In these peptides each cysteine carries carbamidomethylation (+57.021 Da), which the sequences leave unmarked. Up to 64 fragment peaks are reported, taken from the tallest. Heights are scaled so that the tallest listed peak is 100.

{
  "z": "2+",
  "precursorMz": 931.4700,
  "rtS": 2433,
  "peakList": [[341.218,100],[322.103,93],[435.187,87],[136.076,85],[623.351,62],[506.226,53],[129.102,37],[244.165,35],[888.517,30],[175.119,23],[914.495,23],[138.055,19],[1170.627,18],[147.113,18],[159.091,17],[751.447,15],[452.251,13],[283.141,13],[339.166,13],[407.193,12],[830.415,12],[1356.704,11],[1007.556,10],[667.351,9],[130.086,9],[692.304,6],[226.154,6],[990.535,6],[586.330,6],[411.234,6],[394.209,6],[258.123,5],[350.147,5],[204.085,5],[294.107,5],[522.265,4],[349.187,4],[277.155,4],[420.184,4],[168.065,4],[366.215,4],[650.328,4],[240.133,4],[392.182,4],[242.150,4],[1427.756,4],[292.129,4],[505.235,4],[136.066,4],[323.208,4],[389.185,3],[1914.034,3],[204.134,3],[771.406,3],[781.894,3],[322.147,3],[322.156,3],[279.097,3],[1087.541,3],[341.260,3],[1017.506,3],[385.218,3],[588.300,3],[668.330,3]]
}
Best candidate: [+43.0058]-N[+0.9840]YLAWYQQKPGQPPK
Estimated confidence: 99%
Competing matches: none found
Mods: carbamylation on the N-terminus and deamidation on N1; Chemical formula: C87H124N22O24; Mass error: +5.1 ppm; Explained intensity: 77%; Bond coverage: 10 of 14; Protein: Immunoglobulin kappa variable 4-1 (IGKV4-1, P06312); Taxon: Homo sapiens; Observed mass: 1860.925 Da; Order not fixed by the main ion series: N1-Y2, P10-Q12
Matched peaks:
- 147.113: y1
- 244.165: y2
- 341.218: y3
- 623.351: y6
- 751.447: y7
- 1007.556: y9
- 1170.627: y10
- 1356.704: y11
- 322.103: b2
- 435.187: b3
- 506.226: b4
- 692.304: b5
- 129.102: y1-H2O
- 130.086: y1-NH3
- 226.154: y2-H2O
- 323.208: y3-H2O
- 452.251: y4-NH3
- 990.535: y9-NH3
- 294.107: a2
- 407.193: a3
- 258.123: internal AW
- 277.155: internal YL
- 283.141: internal PGQ
- 292.129: internal YQ
- 322.156: internal WY-CO
- 350.147: internal WY
- 385.218: internal QQK
- 411.234: internal QKPG
- 420.184: internal YQQ
- 136.076: Y immonium
- 159.091: W immonium

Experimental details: The specimen is from Homo sapiens. Sample conditions: material: lung tissue; clinical group: lung squamous cell carcinoma tumor; method: label-free LC-MS/MS, Q Exactive, basic reversed-phase fractionation; fraction: bRPLC fraction 12. Digestion of the proteins employed trypsin. Spectra were acquired by HCD fragmentation.